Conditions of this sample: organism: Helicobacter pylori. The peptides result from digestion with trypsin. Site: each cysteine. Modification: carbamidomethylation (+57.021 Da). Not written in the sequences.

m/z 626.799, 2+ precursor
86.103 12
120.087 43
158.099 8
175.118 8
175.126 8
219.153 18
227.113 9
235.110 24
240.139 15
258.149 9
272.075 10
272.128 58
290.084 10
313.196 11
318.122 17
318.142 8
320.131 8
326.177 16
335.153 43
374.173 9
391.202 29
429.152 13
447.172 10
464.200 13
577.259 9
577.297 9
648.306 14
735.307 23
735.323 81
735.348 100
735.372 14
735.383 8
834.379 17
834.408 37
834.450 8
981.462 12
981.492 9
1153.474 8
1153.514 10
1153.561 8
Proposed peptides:
* VGDFVSAIECR 99%
Mods: only the fixed ones
Chemical formula: C53H85N15O18S
Intensity explained: 48%
Protein: Small ribosomal subunit protein uS17 (rpsQ, P66449)
Protein's organism: Helicobacter pylori
Measured neutral mass: 1251.583 Da
Assigned peaks:
y6 735.35
b3 272.13
y2 335.15
y7 834.41
y2-NH3 318.12
internal-VSA-H2O 240.14
y5 648.31
y3 464.20
y10 1153.51
y3-NH3 447.17
internal-EC-H2O 272.08
internal-EC 290.08
y4 577.26
internal-VSA 258.15
y8 981.49
y1 175.12